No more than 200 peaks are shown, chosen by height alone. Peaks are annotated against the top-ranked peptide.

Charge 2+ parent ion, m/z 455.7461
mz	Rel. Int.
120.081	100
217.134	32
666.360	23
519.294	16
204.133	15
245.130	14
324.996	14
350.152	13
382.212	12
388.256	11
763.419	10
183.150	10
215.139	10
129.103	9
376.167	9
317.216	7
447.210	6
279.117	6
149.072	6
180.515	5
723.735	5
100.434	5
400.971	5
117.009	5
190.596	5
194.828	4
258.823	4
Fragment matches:
204.133  y2 +GK
317.216  y3 +I
388.256  y4 +A
519.294  y5 +M
666.360  y6 +F
763.419  y7 +P
382.212  y7++
245.130  b2 +FP
129.103  y1-H2O
217.134  a2
279.117  int. FM
350.152  int. FMA
376.167  int. PFM
120.081  imm. F
Putative peptide: FPFMAIGK
ID confidence: 0.99
Calculated monoisotopic mass: 909.4782 Da
Intensity explained: 77%
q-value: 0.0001
Species: Bacillus subtilis
Measured neutral mass: 909.478 Da
Order not fixed by the main ion series: G7-K8

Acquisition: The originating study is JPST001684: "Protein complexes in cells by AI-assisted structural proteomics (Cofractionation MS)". Species of origin: Bacillus subtilis subsp. subtilis str. 168. The sample: strain: 168. enzyme=trypsin. Note that the instrument was Q Exactive.